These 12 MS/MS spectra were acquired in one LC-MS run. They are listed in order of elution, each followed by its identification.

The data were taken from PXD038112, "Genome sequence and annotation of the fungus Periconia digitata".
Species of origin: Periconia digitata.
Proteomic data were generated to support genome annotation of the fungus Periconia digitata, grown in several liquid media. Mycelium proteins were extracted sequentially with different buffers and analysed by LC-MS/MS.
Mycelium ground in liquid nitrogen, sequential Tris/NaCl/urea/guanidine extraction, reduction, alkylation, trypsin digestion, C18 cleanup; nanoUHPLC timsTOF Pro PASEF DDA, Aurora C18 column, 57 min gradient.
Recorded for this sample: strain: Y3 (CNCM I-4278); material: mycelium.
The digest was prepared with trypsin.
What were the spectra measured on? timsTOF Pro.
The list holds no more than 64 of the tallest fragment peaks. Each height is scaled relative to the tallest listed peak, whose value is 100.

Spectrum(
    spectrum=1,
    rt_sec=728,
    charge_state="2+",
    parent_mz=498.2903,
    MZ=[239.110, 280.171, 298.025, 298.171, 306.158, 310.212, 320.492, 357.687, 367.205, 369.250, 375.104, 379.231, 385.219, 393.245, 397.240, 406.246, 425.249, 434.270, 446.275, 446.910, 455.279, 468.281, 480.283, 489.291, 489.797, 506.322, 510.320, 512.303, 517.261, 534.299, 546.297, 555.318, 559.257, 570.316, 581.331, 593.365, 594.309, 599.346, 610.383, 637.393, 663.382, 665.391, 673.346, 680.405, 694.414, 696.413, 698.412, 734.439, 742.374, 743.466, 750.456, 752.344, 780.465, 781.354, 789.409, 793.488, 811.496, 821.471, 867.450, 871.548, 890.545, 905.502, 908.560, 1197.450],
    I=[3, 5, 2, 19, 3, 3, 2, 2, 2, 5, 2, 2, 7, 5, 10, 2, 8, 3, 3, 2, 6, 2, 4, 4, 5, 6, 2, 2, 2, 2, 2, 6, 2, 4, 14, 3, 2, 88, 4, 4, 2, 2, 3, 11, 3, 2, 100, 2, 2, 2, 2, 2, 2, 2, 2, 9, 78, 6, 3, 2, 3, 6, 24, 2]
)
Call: SPLVTITHK (prob. 0.99)
Peak labels: [(239.110, "TH internal"), (280.171, "b3-H2O"), (298.171, "b3"), (310.212, "PLV internal"), (367.205, "y3-H2O"), (379.231, "b4-H2O"), (385.219, "y3"), (397.240, "b4"), (406.246, "y7 2+"), (425.249, "b8 2+"), (446.275, "y8-NH3 2+"), (480.283, "b5-H2O"), (489.291, "p-H2O 2+"), (581.331, "y5-H2O"), (593.365, "b6-H2O"), (599.346, "y5"), (680.405, "y6-H2O"), (694.414, "b7-H2O"), (698.412, "y6"), (793.488, "y7-H2O"), (811.496, "y7"), (890.545, "y8-H2O"), (908.560, "y8")]

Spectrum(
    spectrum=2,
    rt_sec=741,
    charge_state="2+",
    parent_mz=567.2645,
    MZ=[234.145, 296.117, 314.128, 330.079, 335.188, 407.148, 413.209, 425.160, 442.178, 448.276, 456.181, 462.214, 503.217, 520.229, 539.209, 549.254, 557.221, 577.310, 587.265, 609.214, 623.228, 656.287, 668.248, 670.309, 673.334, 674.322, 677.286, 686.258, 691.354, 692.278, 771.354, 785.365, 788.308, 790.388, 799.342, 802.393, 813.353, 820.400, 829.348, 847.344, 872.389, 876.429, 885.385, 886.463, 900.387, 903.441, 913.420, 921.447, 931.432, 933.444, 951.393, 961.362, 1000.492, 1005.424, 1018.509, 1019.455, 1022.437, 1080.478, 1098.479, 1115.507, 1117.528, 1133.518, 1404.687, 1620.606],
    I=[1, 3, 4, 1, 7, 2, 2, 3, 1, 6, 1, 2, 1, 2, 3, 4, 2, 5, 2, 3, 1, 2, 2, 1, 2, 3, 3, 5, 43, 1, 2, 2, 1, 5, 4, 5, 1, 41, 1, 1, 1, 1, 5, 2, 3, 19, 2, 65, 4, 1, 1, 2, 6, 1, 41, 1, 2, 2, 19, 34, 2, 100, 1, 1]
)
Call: DPTENELTSK (prob. 0.99)
Peak labels: [(234.145, "y2"), (296.117, "b3-H2O"), (314.128, "b3"), (335.188, "y3"), (425.160, "b4-H2O"), (448.276, "y4"), (539.209, "b5-H2O"), (557.221, "b5"), (577.310, "y5"), (668.248, "b6-H2O"), (674.322, "y6-NH3"), (686.258, "b6"), (691.354, "y6"), (799.342, "b7"), (802.393, "y7-H2O"), (820.400, "y7"), (872.389, "a8"), (900.387, "b8"), (903.441, "y8-H2O"), (921.447, "y8"), (1000.492, "y9-H2O"), (1018.509, "y9"), (1133.518, "p")]

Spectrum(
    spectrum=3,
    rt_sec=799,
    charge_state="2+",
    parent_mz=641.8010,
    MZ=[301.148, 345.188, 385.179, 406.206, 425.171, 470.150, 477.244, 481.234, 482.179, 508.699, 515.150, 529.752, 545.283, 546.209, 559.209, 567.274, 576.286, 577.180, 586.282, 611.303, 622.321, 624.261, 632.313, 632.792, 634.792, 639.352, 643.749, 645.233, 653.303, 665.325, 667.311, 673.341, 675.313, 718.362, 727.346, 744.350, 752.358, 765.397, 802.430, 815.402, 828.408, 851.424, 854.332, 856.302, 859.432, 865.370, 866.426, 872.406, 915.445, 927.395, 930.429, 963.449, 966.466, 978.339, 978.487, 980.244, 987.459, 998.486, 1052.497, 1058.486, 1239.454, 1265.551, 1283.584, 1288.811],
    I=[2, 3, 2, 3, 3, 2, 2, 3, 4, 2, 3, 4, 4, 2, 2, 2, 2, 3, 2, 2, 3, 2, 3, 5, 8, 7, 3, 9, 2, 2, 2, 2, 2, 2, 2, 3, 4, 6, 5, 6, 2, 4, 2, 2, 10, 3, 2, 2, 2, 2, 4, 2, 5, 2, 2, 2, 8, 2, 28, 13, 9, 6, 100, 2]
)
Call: MVSGGVSSTAAMGK (prob. 0.90)
Peak labels: [(406.206, "y4"), (477.244, "y5"), (576.286, "y13 2+"), (665.325, "y7"), (752.358, "y8"), (851.424, "y9"), (930.429, "b11-H2O"), (1052.497, "y12")]

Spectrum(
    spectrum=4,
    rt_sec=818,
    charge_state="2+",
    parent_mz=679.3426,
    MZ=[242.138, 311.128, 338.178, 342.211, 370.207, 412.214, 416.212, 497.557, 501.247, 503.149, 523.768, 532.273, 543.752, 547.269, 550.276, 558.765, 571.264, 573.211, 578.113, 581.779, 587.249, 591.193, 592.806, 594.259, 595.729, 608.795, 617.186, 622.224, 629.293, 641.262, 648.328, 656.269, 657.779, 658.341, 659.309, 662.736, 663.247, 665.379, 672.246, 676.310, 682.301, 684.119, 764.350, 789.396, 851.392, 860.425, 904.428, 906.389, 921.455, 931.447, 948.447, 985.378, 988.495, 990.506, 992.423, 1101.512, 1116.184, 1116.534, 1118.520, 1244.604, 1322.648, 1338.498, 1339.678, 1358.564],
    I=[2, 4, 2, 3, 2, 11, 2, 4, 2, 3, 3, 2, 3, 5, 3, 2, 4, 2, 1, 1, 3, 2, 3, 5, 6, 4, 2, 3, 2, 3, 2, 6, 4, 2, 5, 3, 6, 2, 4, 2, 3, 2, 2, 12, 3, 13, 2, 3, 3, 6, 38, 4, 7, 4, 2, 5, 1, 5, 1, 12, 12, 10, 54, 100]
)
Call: QLQQAIESPSEK (prob. 0.90)
Peak labels: [(342.211, "a3"), (370.207, "b3"), (547.269, "y5"), (676.310, "y6"), (789.396, "y7"), (860.425, "y8"), (988.495, "y9"), (1116.534, "y10")]

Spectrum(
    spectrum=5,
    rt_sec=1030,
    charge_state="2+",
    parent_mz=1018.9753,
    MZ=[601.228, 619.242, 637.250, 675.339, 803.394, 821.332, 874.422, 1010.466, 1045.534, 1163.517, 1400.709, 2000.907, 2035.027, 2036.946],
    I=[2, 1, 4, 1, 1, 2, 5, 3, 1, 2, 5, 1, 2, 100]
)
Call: GNSYSQPSTAAVAQTNVEGR (prob. 0.90)
Peak labels: [(619.242, "b6-H2O"), (637.250, "b6"), (675.339, "y6"), (803.394, "y7"), (821.332, "b8"), (874.422, "y8"), (1010.466, "p-NH3 2+"), (1163.517, "b12"), (1400.709, "y14"), (2036.946, "p")]

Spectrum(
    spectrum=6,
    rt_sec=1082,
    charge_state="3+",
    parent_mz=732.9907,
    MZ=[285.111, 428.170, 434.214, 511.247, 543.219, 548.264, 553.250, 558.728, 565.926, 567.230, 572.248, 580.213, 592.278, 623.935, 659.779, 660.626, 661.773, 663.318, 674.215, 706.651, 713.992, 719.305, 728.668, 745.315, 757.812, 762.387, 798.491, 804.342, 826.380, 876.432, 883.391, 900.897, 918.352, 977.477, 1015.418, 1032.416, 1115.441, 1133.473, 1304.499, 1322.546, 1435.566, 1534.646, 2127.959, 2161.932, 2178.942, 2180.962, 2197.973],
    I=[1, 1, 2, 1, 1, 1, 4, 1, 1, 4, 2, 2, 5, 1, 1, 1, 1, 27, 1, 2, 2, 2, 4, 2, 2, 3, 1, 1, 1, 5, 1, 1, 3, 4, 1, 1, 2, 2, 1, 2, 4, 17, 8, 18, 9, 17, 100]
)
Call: SQSHMAFENTSTNVAASQMR (prob. 0.90)
Peak labels: [(434.214, "y3"), (558.728, "b10-NH3 2+"), (567.230, "b10 2+"), (592.278, "y5"), (663.318, "y6"), (762.387, "y7"), (876.432, "y8"), (918.352, "b8"), (977.477, "y9"), (1032.416, "b9"), (1115.441, "b10-H2O"), (1133.473, "b10"), (1304.499, "b12-NH3"), (1435.566, "b13"), (1534.646, "b14")]

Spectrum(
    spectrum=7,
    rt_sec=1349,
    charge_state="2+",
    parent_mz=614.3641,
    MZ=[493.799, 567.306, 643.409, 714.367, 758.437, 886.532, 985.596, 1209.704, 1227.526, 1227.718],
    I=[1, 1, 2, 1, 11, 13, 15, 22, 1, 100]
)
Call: EIVKDEIIIR (prob. 0.99)
Peak labels: [(567.306, "b5-H2O"), (643.409, "y5"), (714.367, "b6"), (758.437, "y6"), (886.532, "y7"), (985.596, "y8"), (1227.718, "p")]

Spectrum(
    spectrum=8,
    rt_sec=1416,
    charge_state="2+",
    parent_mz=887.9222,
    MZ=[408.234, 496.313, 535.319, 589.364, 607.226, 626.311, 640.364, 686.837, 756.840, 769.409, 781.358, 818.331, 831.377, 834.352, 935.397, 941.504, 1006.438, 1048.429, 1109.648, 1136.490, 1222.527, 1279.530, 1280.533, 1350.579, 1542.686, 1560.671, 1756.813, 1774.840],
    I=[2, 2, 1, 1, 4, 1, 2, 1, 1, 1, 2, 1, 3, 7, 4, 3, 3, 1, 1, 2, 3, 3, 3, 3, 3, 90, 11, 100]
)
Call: LTPIAGSEATGGLSDDDR (prob. 0.99)
Peak labels: [(496.313, "b5"), (535.319, "b6-H2O"), (607.226, "y5"), (640.364, "b7"), (769.409, "b8"), (831.377, "y17 2+"), (834.352, "y8"), (935.397, "y9"), (941.504, "b10"), (1006.438, "y10"), (1222.527, "y12"), (1279.530, "y13"), (1280.533, "y13 isotope"), (1350.579, "y14"), (1542.686, "y16-H2O"), (1774.840, "p")]

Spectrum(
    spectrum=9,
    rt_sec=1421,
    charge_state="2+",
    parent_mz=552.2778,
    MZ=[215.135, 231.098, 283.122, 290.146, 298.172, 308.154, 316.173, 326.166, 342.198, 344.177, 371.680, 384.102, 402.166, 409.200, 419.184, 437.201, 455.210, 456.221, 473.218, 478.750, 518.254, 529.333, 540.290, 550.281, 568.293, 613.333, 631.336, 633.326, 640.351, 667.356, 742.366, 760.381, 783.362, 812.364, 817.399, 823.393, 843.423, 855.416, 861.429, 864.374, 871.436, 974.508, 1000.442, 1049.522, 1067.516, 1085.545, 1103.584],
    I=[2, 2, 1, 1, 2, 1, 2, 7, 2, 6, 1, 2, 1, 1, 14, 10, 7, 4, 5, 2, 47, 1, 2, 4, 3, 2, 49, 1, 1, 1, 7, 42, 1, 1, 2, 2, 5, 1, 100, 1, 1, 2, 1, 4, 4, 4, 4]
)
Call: ELTELVEDR (prob. 0.99)
Peak labels: [(215.135, "a2"), (231.098, "TE internal"), (290.146, "y2"), (316.173, "y5 2+"), (326.166, "b3-H2O"), (342.198, "ELV internal"), (344.177, "b3"), (402.166, "y3-NH3"), (419.184, "y3"), (455.210, "b4-H2O"), (473.218, "b4"), (478.750, "y8-H2O 2+"), (518.254, "y4"), (568.293, "b5-H2O"), (613.333, "y5-H2O"), (631.336, "y5"), (667.356, "b6-H2O"), (742.366, "y6-H2O"), (760.381, "y6"), (843.423, "y7-H2O"), (861.429, "y7"), (974.508, "y8")]

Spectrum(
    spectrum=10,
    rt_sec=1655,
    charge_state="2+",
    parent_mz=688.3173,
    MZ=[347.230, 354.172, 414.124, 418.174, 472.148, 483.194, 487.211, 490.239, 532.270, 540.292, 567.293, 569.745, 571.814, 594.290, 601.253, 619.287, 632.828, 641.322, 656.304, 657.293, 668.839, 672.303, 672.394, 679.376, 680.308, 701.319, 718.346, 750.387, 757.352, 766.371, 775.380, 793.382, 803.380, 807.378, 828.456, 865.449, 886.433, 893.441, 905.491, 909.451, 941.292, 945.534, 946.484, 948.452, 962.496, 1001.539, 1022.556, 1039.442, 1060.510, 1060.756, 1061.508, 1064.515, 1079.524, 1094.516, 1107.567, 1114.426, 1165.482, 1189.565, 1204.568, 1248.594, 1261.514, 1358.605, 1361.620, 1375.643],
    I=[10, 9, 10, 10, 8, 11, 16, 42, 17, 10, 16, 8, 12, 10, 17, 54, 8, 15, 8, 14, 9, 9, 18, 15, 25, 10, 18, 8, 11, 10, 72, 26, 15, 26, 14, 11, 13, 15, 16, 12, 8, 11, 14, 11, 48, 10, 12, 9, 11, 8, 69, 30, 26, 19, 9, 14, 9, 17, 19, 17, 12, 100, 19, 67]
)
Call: WEDGLGVEDEVK (prob. 0.90)
Peak labels: [(601.253, "b5"), (619.287, "y5"), (757.352, "b7"), (775.380, "y7"), (1060.510, "y10"), (1189.565, "y11")]

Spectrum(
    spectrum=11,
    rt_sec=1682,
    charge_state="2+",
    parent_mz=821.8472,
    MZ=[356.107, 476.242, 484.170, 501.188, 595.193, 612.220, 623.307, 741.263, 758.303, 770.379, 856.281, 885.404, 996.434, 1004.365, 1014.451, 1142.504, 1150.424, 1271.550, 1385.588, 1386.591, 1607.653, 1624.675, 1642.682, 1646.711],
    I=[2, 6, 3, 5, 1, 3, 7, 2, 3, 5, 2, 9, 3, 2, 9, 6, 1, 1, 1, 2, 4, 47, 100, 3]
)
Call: QENEQEDFFSDVR (prob. 0.99)
Peak labels: [(476.242, "y4"), (484.170, "b4-NH3"), (501.188, "b4"), (612.220, "b5-NH3"), (623.307, "y5"), (741.263, "b6-NH3"), (758.303, "b6"), (770.379, "y6"), (856.281, "b7-NH3"), (885.404, "y7"), (996.434, "y8-H2O"), (1014.451, "y8"), (1142.504, "y9"), (1150.424, "b9-NH3"), (1271.550, "y10"), (1385.588, "y11"), (1386.591, "y11 isotope"), (1642.682, "p")]

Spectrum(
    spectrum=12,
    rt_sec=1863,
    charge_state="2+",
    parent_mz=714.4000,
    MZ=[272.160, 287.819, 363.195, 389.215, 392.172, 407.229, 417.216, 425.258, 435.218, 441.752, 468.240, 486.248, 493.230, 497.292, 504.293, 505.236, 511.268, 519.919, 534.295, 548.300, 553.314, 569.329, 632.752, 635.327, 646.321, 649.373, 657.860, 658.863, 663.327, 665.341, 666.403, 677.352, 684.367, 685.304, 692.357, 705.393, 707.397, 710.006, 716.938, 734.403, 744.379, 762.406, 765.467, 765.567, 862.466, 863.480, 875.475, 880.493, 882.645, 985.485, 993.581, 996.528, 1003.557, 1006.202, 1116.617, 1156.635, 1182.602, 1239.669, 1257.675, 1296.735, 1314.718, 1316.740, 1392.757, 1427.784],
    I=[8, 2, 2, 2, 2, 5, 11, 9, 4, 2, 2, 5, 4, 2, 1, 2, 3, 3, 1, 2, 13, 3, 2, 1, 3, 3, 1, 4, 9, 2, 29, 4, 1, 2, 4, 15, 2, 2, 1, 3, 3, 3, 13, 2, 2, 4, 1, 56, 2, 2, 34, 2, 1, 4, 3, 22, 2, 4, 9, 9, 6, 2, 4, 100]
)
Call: LGTYIDVLQIHR (prob. 0.99)
Peak labels: [(272.160, "b3"), (407.229, "a4"), (417.216, "b4-H2O"), (425.258, "y3"), (435.218, "b4"), (497.292, "y8 2+"), (548.300, "b5"), (553.314, "y4"), (649.373, "y5-NH3"), (657.860, "y11 2+"), (663.327, "b6"), (666.403, "y5"), (705.393, "p-H2O 2+"), (734.403, "a7"), (744.379, "b7-H2O"), (762.406, "b7"), (765.467, "y6"), (862.466, "y7-H2O"), (863.480, "y7-NH3"), (875.475, "b8"), (880.493, "y7"), (993.581, "y8"), (1003.557, "b9"), (1116.617, "b10"), (1156.635, "y9"), (1239.669, "y10-H2O"), (1257.675, "y10"), (1314.718, "y11"), (1427.784, "p")]